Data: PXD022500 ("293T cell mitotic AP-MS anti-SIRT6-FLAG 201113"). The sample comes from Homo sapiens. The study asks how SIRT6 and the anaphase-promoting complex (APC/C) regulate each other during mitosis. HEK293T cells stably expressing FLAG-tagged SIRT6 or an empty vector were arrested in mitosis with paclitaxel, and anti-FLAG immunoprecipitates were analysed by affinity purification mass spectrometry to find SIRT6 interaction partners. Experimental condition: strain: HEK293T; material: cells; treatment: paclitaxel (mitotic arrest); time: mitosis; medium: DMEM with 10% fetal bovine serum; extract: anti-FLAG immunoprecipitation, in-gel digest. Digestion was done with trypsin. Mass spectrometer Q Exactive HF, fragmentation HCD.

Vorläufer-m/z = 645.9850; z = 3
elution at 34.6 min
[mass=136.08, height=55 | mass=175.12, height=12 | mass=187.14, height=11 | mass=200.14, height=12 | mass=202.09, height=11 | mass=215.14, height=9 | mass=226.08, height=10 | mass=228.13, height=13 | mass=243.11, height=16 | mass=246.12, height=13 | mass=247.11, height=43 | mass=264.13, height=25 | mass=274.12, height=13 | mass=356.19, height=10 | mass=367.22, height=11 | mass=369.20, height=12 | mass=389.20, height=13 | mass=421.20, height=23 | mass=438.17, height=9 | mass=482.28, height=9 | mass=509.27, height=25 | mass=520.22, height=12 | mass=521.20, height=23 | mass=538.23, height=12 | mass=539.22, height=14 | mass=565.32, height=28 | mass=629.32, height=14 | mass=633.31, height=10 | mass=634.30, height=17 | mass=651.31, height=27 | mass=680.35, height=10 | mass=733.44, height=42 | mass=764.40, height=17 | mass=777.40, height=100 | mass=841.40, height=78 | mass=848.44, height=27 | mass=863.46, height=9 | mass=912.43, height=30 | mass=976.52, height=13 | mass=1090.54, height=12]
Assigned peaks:
175.12	y1
369.20	y2
482.28	y3
629.32	y4
841.40	y6
421.20	y6^2
912.43	y7
565.32	y4-CH4SO
680.35	y5-CH4SO
777.40	y6-CH4SO
389.20	y6-CH4SO^2
848.44	y7-CH4SO
1090.54	y9-CH4SO
274.12	b2-H2O
438.17	b3-NH3
538.23	b4-H2O
539.22	b4-NH3
651.31	b5-H2O
764.40	b6-H2O
264.13	a2
187.14	internal-TL-CO
200.14	internal-LN-CO
215.14	internal-TL
228.13	internal-LN
243.11	internal-NQ
356.19	internal-LNQ
136.08	Imm-Y
Potential peptides:
1) QYYTLLNQAPDM[+15.9949]LH[+57.0215]R | 0.90
Modified residues: oxidation on M12 and carbamidomethylation on H14; Intensity explained: 72%; Cleavages seen: 6 of 14; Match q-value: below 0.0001; Source protein: Ras GTPase-activating protein-binding protein 1 (G3BP1, Q13283); Order not shown by the fragments: Q1-Q8, P10-D11